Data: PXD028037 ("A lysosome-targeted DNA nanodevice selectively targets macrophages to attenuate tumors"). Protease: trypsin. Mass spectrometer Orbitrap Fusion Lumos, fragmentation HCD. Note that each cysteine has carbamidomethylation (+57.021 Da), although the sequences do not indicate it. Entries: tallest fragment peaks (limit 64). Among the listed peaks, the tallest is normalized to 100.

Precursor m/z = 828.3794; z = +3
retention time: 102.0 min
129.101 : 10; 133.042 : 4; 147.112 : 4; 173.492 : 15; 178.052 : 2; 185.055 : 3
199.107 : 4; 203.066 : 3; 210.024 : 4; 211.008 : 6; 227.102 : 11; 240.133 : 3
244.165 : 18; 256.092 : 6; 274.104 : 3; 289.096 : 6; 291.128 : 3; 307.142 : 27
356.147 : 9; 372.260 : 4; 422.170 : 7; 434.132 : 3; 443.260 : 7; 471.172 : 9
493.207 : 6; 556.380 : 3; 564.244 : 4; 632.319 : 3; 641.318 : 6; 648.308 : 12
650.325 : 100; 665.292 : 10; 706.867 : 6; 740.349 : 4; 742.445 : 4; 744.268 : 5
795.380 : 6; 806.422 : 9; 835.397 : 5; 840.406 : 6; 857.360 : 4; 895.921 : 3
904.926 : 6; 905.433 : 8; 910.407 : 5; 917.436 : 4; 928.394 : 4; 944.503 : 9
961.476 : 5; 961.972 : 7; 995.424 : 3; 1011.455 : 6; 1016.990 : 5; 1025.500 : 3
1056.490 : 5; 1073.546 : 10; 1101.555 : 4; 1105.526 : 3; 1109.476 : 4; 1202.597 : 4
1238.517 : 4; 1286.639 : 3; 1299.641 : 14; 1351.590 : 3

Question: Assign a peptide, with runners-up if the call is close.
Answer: DSACQLESLKLENCGITAAN[Deamidated]CK [secure]

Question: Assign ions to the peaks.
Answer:
147.11 y1 +K
307.14 y2 +C
422.17 y3 +N[Deamidated]
493.21 y4 +A
564.24 y5 +A
665.29 y6 +T
835.40 y8 +GI
995.42 y9 +C
1109.48 y10 +N
1238.52 y11 +E
1351.59 y12 +L
740.35 y13^2 +K
840.41 y15^2 +SL
904.93 y16^2 +E
961.48 y17^2 +L
1025.50 y18^2 +Q
1105.53 y19^2 +C
203.07 b2 +DS
274.10 b3 +A
434.13 b4 +C
129.10 y1-H2O
895.92 y16-H2O^2
1016.99 y18-NH3^2
185.06 b2-H2O
256.09 b3-H2O
133.04 imm C(cam)
905.43 y16^2 M+1
961.97 y17^2 M+1

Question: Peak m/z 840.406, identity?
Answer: Assignment for m/z 840.406: y15^2, i.e. the last 15 residues (SLKLENCGITAANCK), charge 2+.